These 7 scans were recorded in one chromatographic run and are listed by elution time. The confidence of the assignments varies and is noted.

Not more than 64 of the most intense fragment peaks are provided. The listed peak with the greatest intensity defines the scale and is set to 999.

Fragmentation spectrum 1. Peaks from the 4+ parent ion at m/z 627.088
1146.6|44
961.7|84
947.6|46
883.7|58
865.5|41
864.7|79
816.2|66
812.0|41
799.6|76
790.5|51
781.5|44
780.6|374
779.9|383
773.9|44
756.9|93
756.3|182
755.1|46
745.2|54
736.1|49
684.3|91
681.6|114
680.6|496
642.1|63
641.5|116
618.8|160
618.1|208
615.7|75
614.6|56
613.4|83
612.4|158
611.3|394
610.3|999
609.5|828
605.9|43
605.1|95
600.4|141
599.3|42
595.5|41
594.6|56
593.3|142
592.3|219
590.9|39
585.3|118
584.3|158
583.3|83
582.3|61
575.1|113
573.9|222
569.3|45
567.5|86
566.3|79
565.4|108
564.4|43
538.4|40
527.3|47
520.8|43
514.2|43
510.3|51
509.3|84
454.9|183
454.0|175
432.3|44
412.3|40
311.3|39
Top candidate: APASEKPPPAAEPPKEPAKPAEAPK
How sure: 99%
Next best: none
Assignments:
- 454.9: y_9 2+
- 680.6: y_13 2+
- 454.0: y_13 3+
- 745.2: y_14 2+ +E
- 780.6: y_15 2+ +A
- 816.2: y_16 2+ +A
- 864.7: y_17 2+ +P
- 609.5: y_18 3+ +P
- 961.7: y_19 2+ +P
- 641.5: y_19 3+
- 684.3: y_20 3+ +K
- 756.3: y_22 3+ +SE
- 779.9: y_23 3+ +A
- 584.3: b_6
- 509.3: b_11 2+
- 1146.6: b_12 +E
- 573.9: b_12 2+
- 799.6: b_16 2+
- 883.7: b_18 2+ +PA
- 947.6: b_19 2+ +K
- 567.5: b_6-NH3

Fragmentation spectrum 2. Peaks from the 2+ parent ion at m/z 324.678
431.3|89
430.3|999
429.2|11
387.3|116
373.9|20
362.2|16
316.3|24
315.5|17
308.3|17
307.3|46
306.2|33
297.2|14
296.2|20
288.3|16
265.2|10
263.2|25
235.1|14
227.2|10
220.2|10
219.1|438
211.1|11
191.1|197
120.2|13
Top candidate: unidentified

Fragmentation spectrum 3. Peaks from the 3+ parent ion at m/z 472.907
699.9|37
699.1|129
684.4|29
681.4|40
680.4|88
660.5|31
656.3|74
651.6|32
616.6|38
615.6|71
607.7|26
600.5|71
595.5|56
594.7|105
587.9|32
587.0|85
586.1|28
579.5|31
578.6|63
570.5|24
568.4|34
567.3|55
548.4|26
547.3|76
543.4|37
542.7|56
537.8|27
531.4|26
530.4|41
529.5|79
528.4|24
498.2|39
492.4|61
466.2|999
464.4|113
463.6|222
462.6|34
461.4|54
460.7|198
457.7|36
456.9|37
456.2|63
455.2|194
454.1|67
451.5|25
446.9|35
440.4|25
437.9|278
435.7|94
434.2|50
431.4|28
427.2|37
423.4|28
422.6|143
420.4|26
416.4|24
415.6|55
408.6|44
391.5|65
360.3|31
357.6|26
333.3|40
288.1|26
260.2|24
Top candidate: no peptide assigned

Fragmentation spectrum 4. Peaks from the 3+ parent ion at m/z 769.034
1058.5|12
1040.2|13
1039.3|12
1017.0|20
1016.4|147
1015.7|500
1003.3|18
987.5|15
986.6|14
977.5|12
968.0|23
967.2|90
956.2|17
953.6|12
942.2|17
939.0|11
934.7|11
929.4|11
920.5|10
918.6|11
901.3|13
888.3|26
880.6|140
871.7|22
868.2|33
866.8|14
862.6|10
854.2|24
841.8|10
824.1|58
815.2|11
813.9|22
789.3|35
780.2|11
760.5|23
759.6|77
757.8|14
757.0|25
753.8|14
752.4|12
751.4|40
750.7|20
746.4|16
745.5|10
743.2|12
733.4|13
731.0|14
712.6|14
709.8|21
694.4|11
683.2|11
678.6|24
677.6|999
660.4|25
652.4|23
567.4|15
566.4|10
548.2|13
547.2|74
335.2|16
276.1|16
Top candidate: unassigned

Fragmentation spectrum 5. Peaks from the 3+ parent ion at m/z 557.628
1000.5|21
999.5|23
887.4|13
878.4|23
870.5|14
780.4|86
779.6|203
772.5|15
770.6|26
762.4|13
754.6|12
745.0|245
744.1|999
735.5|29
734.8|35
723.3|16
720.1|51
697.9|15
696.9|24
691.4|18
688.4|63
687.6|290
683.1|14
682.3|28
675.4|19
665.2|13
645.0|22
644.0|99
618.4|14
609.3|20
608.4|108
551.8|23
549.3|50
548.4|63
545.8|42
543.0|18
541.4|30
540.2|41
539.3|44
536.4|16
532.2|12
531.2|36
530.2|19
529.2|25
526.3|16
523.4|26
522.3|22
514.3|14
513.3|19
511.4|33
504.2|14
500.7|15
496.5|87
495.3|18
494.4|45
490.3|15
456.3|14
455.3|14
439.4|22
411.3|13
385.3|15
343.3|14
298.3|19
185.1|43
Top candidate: no peptide assigned

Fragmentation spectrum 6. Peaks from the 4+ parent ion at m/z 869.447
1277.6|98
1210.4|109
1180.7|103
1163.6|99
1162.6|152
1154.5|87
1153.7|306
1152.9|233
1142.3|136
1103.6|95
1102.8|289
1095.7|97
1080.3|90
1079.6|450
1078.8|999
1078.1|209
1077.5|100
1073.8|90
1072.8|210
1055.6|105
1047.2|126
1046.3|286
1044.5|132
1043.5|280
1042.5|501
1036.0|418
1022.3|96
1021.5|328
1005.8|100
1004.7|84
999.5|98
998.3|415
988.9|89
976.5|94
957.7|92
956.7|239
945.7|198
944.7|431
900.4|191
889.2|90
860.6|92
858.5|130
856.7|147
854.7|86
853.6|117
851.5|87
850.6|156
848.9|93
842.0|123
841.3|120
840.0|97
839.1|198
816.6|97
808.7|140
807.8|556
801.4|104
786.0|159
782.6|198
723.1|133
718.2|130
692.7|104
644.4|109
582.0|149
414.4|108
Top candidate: LKELC[Carbamidomethyl]PDAKHELELVEADLTKPESWEPAVK
How sure: 99%
Next best: none
Assignments:
- 414.4: y_4
- 816.6: y_7 +SWE
- 1042.5: y_9 +PE
- 900.4: y_16 2+
- 956.7: y_17 2+ +L
- 1021.5: y_18 2+ +E
- 1142.3: y_20 2+ +EL
- 807.8: y_21 3+ +H
- 998.3: y_26 3+
- 1078.8: y_28 3+ +EL
- 644.4: b_5
- 856.7: b_7 +PD
- 1055.6: b_9 +AK
- 718.2: b_12 2+ +HEL
- 782.6: b_13 2+ +E
- 839.1: b_14 2+ +L
- 988.9: b_17 2+ +VEA
- 1046.3: b_18 2+ +D
- 1102.8: b_19 2+ +L
- 1043.5: y_9 iso1

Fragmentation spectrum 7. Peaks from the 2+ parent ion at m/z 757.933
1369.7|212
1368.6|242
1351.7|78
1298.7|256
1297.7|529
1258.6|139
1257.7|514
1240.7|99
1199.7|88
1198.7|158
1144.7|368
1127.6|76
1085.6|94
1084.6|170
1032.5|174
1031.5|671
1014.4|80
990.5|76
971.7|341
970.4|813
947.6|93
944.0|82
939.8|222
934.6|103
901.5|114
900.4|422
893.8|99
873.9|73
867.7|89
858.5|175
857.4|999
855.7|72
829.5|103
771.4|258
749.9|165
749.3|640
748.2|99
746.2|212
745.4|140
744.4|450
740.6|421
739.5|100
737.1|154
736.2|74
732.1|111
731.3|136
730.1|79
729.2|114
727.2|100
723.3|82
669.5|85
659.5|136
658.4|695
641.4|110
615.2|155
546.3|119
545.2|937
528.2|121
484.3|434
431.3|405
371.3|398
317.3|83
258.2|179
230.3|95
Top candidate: EKLIPNMLSTLQK
How sure: 90%
Next best: none
Assignments:
- 934.6: y_8
- 1031.5: y_9 +P
- 1144.7: y_10 +I
- 1257.7: y_11 +L
- 258.2: b_2 +EK
- 371.3: b_3 +L
- 484.3: b_4 +I
- 1240.7: b_11
- 1368.6: b_12 +Q
- 1014.4: y_9-NH3
- 1351.7: b_12-NH3
- 230.3: a_2
- 749.3: parent-H2O 2+
- 1032.5: y_9 iso1
- 1258.6: y_11 iso1
- 1369.7: b_12 iso1

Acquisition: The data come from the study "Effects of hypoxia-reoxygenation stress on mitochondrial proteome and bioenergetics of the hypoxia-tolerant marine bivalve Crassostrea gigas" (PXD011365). The sample material stems from Magallana gigas. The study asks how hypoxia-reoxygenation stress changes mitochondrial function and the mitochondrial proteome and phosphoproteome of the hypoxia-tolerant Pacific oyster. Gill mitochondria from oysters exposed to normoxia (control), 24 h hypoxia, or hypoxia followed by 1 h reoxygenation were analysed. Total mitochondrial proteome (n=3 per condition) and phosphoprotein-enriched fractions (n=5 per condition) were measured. Sample details: material: gill mitochondria; extract: phosphoprotein-enriched mitochondrial proteins. Digestion enzyme: trypsin. Fragmentation was carried out by CID. MS2 resolution: low (0.5 m/z tolerance).